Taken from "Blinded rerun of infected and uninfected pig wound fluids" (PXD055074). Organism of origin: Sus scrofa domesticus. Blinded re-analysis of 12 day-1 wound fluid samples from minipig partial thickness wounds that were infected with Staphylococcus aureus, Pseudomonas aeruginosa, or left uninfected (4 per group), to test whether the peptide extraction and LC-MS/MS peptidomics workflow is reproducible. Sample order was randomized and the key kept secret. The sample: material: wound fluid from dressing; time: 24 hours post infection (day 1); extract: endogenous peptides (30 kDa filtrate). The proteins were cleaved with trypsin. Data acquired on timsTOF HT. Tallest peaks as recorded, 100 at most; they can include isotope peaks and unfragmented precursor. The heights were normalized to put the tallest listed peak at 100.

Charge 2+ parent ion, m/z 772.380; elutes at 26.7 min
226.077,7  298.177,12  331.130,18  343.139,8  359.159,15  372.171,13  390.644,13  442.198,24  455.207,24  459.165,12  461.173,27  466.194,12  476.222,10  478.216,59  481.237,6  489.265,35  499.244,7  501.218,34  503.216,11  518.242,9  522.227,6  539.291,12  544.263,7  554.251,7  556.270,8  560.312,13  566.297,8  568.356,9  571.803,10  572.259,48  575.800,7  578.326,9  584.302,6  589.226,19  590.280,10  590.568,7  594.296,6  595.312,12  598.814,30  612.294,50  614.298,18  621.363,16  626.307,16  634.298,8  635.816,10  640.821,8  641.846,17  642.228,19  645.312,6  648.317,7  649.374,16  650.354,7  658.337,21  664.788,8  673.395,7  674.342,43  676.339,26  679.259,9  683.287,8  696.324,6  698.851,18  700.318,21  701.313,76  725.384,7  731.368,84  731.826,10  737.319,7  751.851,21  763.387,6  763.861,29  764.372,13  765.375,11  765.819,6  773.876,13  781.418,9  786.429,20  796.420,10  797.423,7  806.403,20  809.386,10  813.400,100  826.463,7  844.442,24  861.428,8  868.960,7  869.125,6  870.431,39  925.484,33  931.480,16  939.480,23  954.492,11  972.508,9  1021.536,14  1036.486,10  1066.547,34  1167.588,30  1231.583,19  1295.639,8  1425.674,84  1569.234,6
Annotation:
478.22,y4
674.34,y6 +PV
731.37,y7 +G
844.44,y8 +L
972.51,y9 +Q
372.17,b3 +EEL
501.22,b4 +E
572.26,b5 +A
700.32,b6 +Q
813.40,b7 +L
870.43,b8 +G
1066.55,b10 +PV
1167.59,b11 +T
1295.64,b12 +Q
359.16,y3-18
954.49,y9-18
554.25,b5-18
683.29,b6-17
544.26,a5
763.39,precursor-18(2+)
763.86,precursor-17(2+)
298.18,int. PVT
Interpretation: EELEAQLGPVTQET (confidence 0.99)
Modifications: none; Molecular formula: C65H106N16O27; Explained intensity: 36%; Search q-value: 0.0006; Precursor neutral mass: 1542.745 Da; Residues whose order the peaks leave open: E1-L3, P9-V10, E13-T14